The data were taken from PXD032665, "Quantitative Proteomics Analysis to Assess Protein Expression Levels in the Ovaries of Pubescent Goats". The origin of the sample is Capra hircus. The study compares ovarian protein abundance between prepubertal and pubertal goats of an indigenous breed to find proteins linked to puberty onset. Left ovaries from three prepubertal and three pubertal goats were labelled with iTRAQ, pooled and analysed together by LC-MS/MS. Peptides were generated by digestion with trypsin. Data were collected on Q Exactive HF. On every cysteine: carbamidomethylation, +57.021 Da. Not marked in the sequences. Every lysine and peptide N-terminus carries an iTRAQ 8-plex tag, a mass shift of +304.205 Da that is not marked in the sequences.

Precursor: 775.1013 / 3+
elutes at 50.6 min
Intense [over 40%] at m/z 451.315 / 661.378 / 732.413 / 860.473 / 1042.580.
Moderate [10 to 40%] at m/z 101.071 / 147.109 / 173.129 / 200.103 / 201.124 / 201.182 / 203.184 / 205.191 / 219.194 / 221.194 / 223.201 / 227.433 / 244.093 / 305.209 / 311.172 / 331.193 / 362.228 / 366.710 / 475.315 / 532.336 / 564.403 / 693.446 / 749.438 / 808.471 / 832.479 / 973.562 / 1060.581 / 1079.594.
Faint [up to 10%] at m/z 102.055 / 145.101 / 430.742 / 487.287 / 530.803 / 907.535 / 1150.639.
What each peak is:
* 451.315 = y1+
* 564.403 = y2+
* 693.446 = y3+
* 808.471 = y4+
* 907.535 = y5+
* 1079.594 = y7+
* 1150.639 = y8+
* 362.228 = b1+
* 475.315 = b2+
* 532.336 = b3+
* 661.378 = b4+
* 732.413 = b5+
* 860.473 = b6+
* 973.562 = b7+
* 1060.581 = b8+
* 1042.580 = b8-H2O+
* 832.479 = a6+
* 173.129 = int. LS-CO
* 200.103 = int. AQ
* 201.124 = int. LS
* 244.093 = int. AGD
* 101.071 = Q immonium
* 102.055 = E immonium
* 305.209 = whole tag
Call: GLGEAQLSLAGDVDELK
Assignment confidence: 99%
Elemental formula: C87[13C]14H171N25[15N]2O34
Explained intensity: 73%
Bonds covered: 15 of 16
Source protein: Cytoskeleton associated protein 4 (CKAP4, A0A452FAH1)
Position in protein: 464-480
Protein's organism: Capra hircus